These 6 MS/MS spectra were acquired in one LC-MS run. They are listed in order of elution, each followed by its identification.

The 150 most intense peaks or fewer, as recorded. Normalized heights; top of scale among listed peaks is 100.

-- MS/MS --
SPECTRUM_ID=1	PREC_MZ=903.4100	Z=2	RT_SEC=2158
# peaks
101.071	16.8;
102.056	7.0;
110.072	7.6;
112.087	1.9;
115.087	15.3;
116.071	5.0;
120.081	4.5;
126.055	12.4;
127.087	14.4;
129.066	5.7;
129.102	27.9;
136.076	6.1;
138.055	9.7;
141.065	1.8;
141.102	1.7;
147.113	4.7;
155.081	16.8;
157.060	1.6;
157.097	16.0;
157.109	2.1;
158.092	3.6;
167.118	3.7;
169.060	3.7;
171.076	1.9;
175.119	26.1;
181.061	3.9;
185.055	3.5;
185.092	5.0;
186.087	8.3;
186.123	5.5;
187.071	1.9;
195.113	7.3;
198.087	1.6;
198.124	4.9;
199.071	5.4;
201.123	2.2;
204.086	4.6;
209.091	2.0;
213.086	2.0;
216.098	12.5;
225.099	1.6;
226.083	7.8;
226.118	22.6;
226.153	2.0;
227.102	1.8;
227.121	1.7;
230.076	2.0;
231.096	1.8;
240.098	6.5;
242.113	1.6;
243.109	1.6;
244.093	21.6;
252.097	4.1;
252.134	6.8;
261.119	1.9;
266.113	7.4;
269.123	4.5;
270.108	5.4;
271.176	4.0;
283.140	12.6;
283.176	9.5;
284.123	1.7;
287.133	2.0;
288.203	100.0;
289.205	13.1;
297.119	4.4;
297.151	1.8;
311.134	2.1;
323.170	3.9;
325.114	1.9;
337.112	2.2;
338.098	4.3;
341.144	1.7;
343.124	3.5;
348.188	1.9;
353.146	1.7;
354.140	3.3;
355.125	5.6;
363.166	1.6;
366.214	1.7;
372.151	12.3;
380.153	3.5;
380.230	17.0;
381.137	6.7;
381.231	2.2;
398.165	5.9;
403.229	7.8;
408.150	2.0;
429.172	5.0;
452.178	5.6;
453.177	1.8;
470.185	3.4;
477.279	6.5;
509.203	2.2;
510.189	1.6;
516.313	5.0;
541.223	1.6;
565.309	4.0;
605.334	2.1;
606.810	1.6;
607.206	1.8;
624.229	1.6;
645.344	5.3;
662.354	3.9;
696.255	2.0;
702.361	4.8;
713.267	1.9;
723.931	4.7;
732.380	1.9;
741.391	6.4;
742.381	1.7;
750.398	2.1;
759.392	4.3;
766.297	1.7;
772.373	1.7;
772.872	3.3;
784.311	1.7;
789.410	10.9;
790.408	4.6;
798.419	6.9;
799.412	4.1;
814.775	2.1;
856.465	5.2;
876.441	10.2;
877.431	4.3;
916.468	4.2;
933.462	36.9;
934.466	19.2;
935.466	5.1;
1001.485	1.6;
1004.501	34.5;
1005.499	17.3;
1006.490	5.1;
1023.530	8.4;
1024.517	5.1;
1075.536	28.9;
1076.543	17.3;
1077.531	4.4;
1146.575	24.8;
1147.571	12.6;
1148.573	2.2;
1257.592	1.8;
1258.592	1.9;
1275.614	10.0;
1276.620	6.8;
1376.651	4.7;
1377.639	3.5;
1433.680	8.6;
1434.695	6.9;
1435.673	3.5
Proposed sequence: NEQGTEAAAGSGSEIDIR as its M+1 isotope
P(correct): 90%
Chemical formula: C71H117N23O32
Protein match: Serpin B10 (SERPINB10, P48595)
Annotation: {"288.203": "y2", "933.462": "y9", "1004.501": "y10", "1075.536": "y11", "175.119": "y1", "1146.575": "y12", "244.093": "b2", "934.466": "y9 isotope", "1005.499": "y10 isotope", "1076.543": "y11 isotope", "101.071": "imm Q", "289.205": "y2 isotope", "1147.571": "y12 isotope", "216.098": "a2", "372.151": "b3", "789.410": "y7", "876.441": "y8", "1275.614": "y13", "1433.680": "y15", "186.087": "int. QG", "403.229": "y3", "226.083": "b2-H2O", "102.056": "imm E", "1434.695": "y15 isotope", "1276.620": "y13 isotope", "129.066": "int. AG", "355.125": "b3-NH3", "935.466": "y9 2nd isotope", "429.172": "b4", "516.313": "y4", "790.408": "y7 isotope", "269.123": "int. QGT-H2O", "271.176": "y2-NH3", "158.092": "y1-NH3", "354.140": "b3-H2O", "1148.573": "y12 2nd isotope", "157.109": "y1-H2O", "287.133": "int. QGT", "213.086": "int. TE-H2O", "1258.592": "y13-NH3", "112.087": "imm R-NH3", "713.267": "b7-NH3", "231.096": "int. TE", "784.311": "b8-NH3"}

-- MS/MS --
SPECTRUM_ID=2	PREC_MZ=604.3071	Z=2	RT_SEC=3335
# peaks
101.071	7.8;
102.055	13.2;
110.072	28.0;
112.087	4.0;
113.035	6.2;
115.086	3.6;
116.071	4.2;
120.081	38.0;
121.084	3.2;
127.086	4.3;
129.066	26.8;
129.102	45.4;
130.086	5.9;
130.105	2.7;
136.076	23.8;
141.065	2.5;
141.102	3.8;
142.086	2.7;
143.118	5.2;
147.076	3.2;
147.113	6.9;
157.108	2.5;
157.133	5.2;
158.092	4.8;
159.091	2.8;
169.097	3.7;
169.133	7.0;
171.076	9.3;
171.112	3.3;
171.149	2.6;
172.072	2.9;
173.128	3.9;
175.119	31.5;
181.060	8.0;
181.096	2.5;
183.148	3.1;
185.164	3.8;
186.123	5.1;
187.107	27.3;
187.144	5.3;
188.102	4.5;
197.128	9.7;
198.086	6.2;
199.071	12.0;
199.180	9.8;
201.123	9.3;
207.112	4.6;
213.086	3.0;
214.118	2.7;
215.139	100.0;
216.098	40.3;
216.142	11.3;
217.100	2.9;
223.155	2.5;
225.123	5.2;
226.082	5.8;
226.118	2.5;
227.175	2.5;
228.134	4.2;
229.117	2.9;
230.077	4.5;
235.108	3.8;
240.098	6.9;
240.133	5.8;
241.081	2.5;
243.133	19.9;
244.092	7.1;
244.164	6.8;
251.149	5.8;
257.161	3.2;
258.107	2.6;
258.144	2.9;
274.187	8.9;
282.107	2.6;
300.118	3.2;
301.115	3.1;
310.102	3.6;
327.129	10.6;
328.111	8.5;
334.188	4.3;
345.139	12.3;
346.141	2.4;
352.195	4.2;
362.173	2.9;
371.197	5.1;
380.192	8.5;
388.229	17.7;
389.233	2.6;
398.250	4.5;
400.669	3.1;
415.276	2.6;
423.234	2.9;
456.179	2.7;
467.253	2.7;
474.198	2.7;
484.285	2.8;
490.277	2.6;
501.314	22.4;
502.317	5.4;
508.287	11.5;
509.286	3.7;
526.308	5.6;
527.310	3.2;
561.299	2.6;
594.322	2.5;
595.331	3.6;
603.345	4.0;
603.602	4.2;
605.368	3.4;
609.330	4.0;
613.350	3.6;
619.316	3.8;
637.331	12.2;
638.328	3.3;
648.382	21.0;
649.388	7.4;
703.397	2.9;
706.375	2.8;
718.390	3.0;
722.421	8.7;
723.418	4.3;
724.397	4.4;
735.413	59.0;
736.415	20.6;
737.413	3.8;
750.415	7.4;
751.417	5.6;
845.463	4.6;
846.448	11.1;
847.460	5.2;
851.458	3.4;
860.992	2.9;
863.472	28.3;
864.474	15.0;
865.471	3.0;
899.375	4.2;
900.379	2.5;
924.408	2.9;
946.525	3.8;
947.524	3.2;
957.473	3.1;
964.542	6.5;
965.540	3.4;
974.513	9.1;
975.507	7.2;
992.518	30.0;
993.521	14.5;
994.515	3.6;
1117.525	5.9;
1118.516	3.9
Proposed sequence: TNEQSFLNVR
P(correct): 99%
Chemical formula: C51H82N16O18
Protein match: Ras-related protein Rab-27A (RAB27A, P51159)
Annotation: {"735.413": "y6", "216.098": "b2", "120.081": "imm F", "175.119": "y1", "992.518": "y8", "863.472": "y7", "501.314": "y4", "648.382": "y5", "736.415": "y6 isotope", "388.229": "y3", "864.474": "y7 isotope", "993.521": "y8 isotope", "102.055": "imm E", "345.139": "b3", "199.071": "b2-NH3", "846.448": "y7-NH3", "327.129": "b3-H2O", "274.187": "y2", "328.111": "b3-NH3", "101.071": "imm Q", "649.388": "y5 isotope", "198.086": "b2-H2O", "502.317": "y4 isotope", "158.092": "y1-NH3", "845.463": "y7-H2O", "188.102": "a2", "112.087": "imm R-NH3", "737.413": "y6 2nd isotope", "994.515": "y8 2nd isotope", "121.084": "imm F isotope", "257.161": "y2-NH3", "865.471": "y7 2nd isotope", "718.390": "y6-NH3", "217.100": "b2 isotope", "423.234": "y7-H2O 2+", "484.285": "y4-NH3", "389.233": "y3 isotope", "157.108": "y1-H2O", "346.141": "b3 isotope"}

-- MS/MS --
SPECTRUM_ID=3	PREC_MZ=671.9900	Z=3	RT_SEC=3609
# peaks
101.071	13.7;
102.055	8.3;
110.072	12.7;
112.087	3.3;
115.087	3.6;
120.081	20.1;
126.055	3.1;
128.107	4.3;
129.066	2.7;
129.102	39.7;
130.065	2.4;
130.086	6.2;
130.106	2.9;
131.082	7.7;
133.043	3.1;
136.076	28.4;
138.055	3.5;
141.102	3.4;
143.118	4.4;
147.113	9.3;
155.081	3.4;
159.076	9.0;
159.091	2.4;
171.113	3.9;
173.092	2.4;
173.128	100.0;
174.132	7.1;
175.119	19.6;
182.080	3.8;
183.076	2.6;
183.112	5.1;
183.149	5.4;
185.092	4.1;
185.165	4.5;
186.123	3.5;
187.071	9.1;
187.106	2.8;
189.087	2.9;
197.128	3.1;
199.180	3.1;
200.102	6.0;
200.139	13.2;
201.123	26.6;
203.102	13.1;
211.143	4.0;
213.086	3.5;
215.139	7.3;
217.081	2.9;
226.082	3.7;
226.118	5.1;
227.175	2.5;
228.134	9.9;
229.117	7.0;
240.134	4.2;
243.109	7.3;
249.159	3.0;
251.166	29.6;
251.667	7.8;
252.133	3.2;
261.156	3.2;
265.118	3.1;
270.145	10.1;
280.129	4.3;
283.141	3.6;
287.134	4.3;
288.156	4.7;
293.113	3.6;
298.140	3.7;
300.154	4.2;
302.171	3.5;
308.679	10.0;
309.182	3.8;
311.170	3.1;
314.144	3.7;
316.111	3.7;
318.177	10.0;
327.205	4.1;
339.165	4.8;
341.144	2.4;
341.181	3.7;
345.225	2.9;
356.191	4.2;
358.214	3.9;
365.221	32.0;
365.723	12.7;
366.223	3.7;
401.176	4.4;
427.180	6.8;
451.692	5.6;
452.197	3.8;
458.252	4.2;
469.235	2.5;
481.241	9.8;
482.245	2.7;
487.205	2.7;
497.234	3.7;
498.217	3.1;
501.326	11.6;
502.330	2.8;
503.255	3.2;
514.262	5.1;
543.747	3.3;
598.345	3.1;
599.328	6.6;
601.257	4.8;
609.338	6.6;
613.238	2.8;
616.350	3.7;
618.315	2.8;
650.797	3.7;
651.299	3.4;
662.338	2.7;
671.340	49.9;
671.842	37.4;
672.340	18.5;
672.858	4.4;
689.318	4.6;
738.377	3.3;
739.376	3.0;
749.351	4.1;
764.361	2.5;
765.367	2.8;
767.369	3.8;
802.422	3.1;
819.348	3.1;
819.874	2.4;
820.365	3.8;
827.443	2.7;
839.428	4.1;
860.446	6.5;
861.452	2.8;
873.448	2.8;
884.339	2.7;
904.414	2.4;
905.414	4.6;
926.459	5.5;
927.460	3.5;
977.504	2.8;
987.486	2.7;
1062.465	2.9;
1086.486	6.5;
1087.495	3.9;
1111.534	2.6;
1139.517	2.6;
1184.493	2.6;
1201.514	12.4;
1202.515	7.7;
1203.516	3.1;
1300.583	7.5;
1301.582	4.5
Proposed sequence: SLSAQNLVDC[Carbamidomethyl]STEKYGNK
P(correct): 99%
Chemical formula: C83H136N24O32S
Protein match: Cathepsin S (CTSS, P25774)
Annotation: {"173.128": "a2", "129.102": "y1-H2O", "136.076": "imm Y", "201.123": "b2", "101.071": "imm Q", "1201.514": "y10", "270.145": "b3-H2O", "318.177": "y3", "481.241": "y4", "147.113": "y1", "102.055": "imm E", "1202.515": "y10 isotope", "131.082": "y2 2+", "1300.583": "y11", "174.132": "a2 isotope", "609.338": "y5", "1086.486": "y9", "130.086": "y1-NH3", "926.459": "y8", "183.112": "b2-H2O", "601.257": "y10 2+", "288.156": "b3", "1301.582": "y11 isotope", "401.176": "int. SAQN", "287.134": "int. SAQ", "356.191": "int. QNL", "839.428": "y7", "327.205": "int. NLV", "1087.495": "y9 isotope", "767.369": "b14 2+", "341.181": "b4-H2O", "650.797": "y11 2+", "314.144": "int. AQN", "927.460": "y8 isotope", "651.299": "y11 2+ isotope", "738.377": "y6", "543.747": "y9 2+", "261.156": "y2", "1203.516": "y10 2nd isotope", "133.043": "imm C(cam)", "739.376": "y6 isotope", "130.106": "y1-H2O isotope", "482.245": "y4 isotope", "1184.493": "y10-NH3", "764.361": "y13 2+", "819.874": "y14-NH3 2+"}

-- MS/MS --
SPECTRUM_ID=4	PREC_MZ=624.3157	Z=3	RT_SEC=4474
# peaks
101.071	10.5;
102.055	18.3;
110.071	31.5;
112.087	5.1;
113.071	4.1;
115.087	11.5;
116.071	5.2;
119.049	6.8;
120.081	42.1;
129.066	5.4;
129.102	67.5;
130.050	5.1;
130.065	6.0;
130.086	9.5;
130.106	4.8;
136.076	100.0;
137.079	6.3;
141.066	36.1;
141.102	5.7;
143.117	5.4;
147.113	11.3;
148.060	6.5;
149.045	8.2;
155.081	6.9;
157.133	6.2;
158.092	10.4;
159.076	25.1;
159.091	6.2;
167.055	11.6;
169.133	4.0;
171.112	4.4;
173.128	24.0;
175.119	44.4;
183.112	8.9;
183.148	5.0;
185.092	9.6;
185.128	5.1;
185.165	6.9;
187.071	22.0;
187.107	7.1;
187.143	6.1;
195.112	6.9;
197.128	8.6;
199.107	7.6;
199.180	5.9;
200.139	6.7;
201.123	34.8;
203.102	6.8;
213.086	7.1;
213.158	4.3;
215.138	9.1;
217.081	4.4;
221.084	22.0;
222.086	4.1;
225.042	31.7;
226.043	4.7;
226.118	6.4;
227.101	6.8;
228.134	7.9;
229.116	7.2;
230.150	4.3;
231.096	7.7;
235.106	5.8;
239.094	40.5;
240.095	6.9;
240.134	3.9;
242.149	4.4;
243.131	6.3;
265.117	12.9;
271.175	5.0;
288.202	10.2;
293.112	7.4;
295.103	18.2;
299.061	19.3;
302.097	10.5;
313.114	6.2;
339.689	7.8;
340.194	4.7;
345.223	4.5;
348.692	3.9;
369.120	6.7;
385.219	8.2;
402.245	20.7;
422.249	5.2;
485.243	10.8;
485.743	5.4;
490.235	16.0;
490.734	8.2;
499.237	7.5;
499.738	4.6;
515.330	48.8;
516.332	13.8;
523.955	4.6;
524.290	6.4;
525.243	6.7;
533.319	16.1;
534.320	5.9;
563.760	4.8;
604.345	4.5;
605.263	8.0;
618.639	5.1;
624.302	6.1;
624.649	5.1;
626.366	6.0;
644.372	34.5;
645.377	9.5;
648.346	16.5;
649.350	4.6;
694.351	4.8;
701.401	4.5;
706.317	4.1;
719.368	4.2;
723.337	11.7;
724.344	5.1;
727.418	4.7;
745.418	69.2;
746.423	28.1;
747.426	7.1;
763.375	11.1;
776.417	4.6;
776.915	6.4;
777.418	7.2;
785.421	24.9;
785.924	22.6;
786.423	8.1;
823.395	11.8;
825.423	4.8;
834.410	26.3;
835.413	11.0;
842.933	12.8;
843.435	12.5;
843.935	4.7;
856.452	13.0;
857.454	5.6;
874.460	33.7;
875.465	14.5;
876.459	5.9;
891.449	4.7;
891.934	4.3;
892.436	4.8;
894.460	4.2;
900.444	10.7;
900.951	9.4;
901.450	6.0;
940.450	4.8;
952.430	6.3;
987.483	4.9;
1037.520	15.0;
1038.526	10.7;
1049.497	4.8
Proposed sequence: ADDFRTKYETELNLR
P(correct): 99%
Chemical formula: C81H127N23O28
Protein match: Keratin, type I cytoskeletal 14 (KRT14, P02533)
Annotation: {"136.076": "imm Y", "745.418": "y6", "515.330": "y4", "175.119": "y1", "120.081": "imm F", "644.372": "y5", "874.460": "y7", "746.423": "y6 isotope", "834.410": "b7", "159.076": "a2", "785.421": "y12 2+", "785.924": "y12 2+ isotope", "187.071": "b2", "402.245": "y3", "102.055": "imm E", "533.319": "int. FRTK", "490.235": "b8-H2O 2+", "1037.520": "y8", "875.465": "y7 isotope", "516.332": "y4 isotope", "856.452": "y7-H2O", "265.117": "int. YE-CO", "842.933": "y13 2+", "843.435": "y13 2+ isotope", "835.413": "b7 isotope", "900.444": "y14 2+", "1038.526": "y8 isotope", "302.097": "b3", "158.092": "y1-NH3", "288.202": "y2", "645.377": "y5 isotope", "900.951": "y14 2+ isotope", "215.138": "int. EL-CO", "490.734": "b8-H2O 2+ isotope", "385.219": "y3-NH3", "786.423": "y12 2+ 2nd isotope", "605.263": "b5", "228.134": "int. LN", "231.096": "int. ET", "499.237": "b8 2+", "293.112": "int. YE", "777.418": "y12-NH3 2+ isotope", "747.426": "y6 2nd isotope", "213.086": "int. ET-H2O", "203.102": "int. ET-CO", "200.139": "int. LN-CO", "776.915": "y12-NH3 2+", "137.079": "imm Y isotope", "243.131": "int. EL", "901.450": "y14 2+ 2nd isotope", "626.366": "y5-H2O", "534.320": "int. FRTK isotope", "857.454": "y7-H2O isotope", "618.639": "p-NH3 3+", "112.087": "imm R-NH3", "271.175": "y2-NH3", "563.760": "b9 2+", "892.436": "y14-NH3 2+ isotope", "727.418": "y6-H2O", "891.449": "y14-H2O 2+", "843.935": "y13 2+ 2nd isotope", "499.738": "b8 2+ isotope", "776.417": "y12-H2O 2+", "891.934": "y14-NH3 2+", "230.150": "int. TK", "706.317": "b6"}

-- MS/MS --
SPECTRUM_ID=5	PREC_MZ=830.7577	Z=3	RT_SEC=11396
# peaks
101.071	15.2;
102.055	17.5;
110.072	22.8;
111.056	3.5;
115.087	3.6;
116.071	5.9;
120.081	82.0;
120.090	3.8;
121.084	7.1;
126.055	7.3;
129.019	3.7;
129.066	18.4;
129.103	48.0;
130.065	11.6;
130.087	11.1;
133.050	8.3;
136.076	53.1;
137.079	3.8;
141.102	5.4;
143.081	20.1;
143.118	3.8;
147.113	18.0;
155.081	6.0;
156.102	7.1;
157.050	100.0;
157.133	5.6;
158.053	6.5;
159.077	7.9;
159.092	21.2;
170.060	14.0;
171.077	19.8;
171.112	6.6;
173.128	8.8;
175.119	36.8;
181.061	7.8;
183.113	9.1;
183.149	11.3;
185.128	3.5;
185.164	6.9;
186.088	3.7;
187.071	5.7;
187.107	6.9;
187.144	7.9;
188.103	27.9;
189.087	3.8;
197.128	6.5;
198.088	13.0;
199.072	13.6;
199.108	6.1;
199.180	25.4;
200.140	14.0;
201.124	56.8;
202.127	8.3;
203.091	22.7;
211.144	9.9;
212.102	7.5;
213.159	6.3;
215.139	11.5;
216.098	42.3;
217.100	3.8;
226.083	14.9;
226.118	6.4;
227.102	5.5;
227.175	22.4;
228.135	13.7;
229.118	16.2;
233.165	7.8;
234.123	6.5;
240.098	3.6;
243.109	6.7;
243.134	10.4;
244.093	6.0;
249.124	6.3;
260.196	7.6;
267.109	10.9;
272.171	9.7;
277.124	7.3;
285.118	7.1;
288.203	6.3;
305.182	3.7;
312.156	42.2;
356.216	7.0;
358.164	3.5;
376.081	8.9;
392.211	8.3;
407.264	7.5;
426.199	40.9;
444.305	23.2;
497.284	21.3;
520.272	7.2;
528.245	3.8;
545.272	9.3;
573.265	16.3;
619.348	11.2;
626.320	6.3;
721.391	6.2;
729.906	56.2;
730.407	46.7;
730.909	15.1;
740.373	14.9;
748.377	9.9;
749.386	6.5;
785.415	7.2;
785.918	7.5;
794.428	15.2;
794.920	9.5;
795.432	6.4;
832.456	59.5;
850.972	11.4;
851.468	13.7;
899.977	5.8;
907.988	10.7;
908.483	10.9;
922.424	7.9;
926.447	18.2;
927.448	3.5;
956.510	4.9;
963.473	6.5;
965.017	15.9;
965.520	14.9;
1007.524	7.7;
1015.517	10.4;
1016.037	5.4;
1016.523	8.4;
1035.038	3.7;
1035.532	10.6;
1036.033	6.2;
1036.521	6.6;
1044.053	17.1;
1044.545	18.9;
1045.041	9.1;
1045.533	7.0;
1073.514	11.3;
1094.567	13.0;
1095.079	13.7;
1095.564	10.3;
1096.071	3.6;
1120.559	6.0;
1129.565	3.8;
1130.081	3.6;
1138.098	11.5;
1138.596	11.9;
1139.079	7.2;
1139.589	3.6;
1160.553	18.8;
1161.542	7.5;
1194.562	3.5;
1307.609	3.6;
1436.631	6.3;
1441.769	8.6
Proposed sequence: NTSTGTNNLEPLLENYIGDLRR
P(correct): 99%
Chemical formula: C105H172N32O38
Protein match: Keratin, type II cytoskeletal 1b (KRT77, Q7Z794)
Annotation: {"729.906": "y12 2+", "136.076": "imm Y", "730.407": "y12 2+ isotope", "216.098": "b2", "175.119": "y1", "188.103": "a2", "444.305": "y3", "102.055": "imm E", "1044.053": "y18 2+", "965.017": "y16 2+", "794.428": "y13 2+", "730.909": "y12 2+ 2nd isotope", "965.520": "y16 2+ isotope", "851.468": "y14 2+ isotope", "199.072": "b2-NH3", "198.088": "b2-H2O", "1094.567": "y19 2+", "1138.596": "y20 2+ isotope", "1138.098": "y20 2+", "850.972": "y14 2+", "908.483": "y15 2+ isotope", "907.988": "y15 2+", "1035.532": "y18-NH3 2+", "1441.769": "y12-NH3", "785.918": "y13-H2O 2+ isotope", "785.415": "y13-H2O 2+", "285.118": "b3-H2O", "356.216": "y6-H2O 2+", "1036.033": "y18-NH3 2+ isotope", "721.391": "y12-NH3 2+", "956.510": "y16-NH3 2+", "217.100": "b2 isotope", "1129.565": "y20-NH3 2+", "137.079": "imm Y isotope", "1035.038": "y18-H2O 2+"}

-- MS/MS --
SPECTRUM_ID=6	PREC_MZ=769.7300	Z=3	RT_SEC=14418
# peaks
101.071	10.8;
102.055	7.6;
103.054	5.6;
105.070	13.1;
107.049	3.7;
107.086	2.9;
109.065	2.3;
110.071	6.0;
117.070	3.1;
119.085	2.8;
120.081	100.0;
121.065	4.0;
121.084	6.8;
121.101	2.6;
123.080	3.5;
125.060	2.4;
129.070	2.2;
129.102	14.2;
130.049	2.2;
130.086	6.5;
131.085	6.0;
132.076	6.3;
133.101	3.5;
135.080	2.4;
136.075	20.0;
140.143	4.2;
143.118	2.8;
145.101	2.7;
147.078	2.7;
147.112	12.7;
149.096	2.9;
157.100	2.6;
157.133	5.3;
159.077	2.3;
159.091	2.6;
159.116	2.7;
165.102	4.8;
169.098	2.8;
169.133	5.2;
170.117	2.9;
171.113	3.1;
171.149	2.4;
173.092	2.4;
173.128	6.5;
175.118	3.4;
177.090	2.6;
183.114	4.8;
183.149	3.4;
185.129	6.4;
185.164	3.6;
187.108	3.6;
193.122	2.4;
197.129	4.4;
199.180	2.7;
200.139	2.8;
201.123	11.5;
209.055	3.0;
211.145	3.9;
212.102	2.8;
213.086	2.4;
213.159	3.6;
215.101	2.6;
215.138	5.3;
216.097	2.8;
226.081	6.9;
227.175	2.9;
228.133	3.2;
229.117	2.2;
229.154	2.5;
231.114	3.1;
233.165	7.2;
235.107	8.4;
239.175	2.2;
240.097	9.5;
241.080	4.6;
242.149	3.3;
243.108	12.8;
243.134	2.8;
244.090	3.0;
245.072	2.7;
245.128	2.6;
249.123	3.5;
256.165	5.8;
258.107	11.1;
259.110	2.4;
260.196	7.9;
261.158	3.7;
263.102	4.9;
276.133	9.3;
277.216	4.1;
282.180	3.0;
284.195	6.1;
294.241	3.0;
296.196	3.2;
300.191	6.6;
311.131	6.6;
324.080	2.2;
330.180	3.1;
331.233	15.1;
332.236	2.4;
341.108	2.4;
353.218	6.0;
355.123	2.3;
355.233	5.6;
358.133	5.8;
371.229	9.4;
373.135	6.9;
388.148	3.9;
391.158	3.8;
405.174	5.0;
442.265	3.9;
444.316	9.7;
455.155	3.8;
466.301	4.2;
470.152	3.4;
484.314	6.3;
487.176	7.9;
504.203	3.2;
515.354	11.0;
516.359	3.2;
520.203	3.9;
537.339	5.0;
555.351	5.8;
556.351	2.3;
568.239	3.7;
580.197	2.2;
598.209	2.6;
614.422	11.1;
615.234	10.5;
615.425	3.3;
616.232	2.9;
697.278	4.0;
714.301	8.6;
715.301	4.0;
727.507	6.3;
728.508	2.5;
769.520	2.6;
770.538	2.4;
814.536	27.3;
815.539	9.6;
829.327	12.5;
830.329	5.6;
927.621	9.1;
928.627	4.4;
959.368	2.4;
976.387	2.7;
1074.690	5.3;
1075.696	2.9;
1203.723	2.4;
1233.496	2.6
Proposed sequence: NQDEQVDFQEFISLVAIALK
P(correct): 90%
Chemical formula: C104H163N25O34
Protein match: Protein S100-A12 (S100A12, P80511)
Annotation: {"120.081": "imm F", "814.536": "y8", "331.233": "y3", "129.102": "y1-H2O", "243.108": "b2", "147.112": "y1", "829.327": "b7", "201.123": "int. IS", "614.422": "y6", "258.107": "int. EQ", "515.354": "y5", "101.071": "imm Q", "615.234": "b5", "444.316": "y4", "815.539": "y8 isotope", "240.097": "int. EQ-H2O", "371.229": "int. SLVA", "276.133": "int. FQ", "927.621": "y9", "714.301": "b6", "235.107": "int. DF-CO", "487.176": "b4", "260.196": "y2", "102.055": "imm E", "233.165": "int. FI-CO", "373.135": "int. QDE", "226.081": "b2-NH3", "121.084": "imm F isotope", "300.191": "int. SLV", "130.086": "y1-NH3", "173.128": "int. IS-CO", "185.129": "int. AI", "727.507": "y7", "284.195": "int. LVA", "358.133": "b3", "256.165": "int. AIA", "830.329": "b7 isotope", "355.233": "int. VAIA", "1074.690": "y10", "157.133": "int. AI-CO", "405.174": "int. FQE", "263.102": "int. DF", "183.114": "int. IS-H2O", "928.627": "y9 isotope", "715.301": "b6 isotope", "697.278": "b6-NH3", "520.203": "int. DFQE", "391.158": "int. DFQ", "261.158": "int. FI", "187.108": "int. VD-CO", "185.164": "int. LV-CO", "213.159": "int. LV", "470.152": "b4-NH3", "615.425": "y6 isotope", "228.133": "int. QV", "516.359": "y5 isotope", "171.113": "int. VA", "282.180": "int. SLV-H2O", "244.090": "int. QD", "616.232": "b5 isotope", "1075.696": "y10 isotope", "200.139": "int. QV-CO", "216.097": "int. QD-CO", "143.118": "int. VA-CO", "598.209": "b5-NH3", "1233.496": "b10", "215.101": "int. VD", "728.508": "y7 isotope", "259.110": "int. EQ isotope", "332.236": "y3 isotope", "341.108": "b3-NH3", "1203.723": "y11", "959.368": "b8-NH3", "355.123": "int. QDE-H2O"}

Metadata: The sample analysed here came from Homo sapiens. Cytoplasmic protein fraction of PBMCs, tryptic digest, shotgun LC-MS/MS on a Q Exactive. Conditions of this sample: material: peripheral blood mononuclear cells; treatment: inflammatory stimulation plus dexamethasone; extract: cytoplasmic proteins. The method of fragmentation was HCD.